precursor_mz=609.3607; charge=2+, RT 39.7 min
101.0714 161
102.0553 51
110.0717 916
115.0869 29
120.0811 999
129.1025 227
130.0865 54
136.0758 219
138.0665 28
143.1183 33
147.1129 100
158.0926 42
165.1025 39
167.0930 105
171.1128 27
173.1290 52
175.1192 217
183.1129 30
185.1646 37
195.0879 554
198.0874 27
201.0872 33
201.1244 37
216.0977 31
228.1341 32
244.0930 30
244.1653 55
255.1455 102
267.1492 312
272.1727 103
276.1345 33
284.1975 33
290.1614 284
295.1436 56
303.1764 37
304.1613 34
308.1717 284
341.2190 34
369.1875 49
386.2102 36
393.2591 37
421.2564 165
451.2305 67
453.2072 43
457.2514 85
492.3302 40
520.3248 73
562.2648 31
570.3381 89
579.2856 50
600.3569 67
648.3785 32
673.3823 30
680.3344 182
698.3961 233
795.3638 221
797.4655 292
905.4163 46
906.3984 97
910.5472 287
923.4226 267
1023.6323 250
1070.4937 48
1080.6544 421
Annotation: y1 (175.1192), y2 (272.1727), y4 (457.2514), y5 (570.3381), y6 (698.3961), y7 (797.4655), y8 (910.5472), y9 (1023.6323), y10 (1080.6544), b2 (195.0879), b3 (308.1717), b4 (421.2564), b5 (520.3248), b6 (648.3785), y1-NH3 (158.0926), y2-NH3 (255.1455), y3-NH3 (369.1875), b3-H2O (290.1614), a2 (167.0930), a4 (393.2591), a5 (492.3302), precursor-H2O^2 (600.3569), internal GL-CO (143.1183), internal GL (171.1128), internal VQ (228.1341), internal GLL (284.1975), internal LVQ (341.2190), imm(Q) (101.0714), imm(H) (110.0717)
Leading candidate: HGLLVQLANPR
Certainty: high
Mods: none
Precursor mass error: +2.3 ppm
Matched intensity: 58%
Bonds covered: 9 of 10
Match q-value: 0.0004
Protein's organism: Drosophila melanogaster
Precursor neutral mass: 1216.707 Da

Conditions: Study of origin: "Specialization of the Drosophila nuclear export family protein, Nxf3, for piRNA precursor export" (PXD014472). The sample material stems from Drosophila melanogaster. The digesting enzyme was trypsin. Spectra were recorded on Q Exactive HF using HCD fragmentation.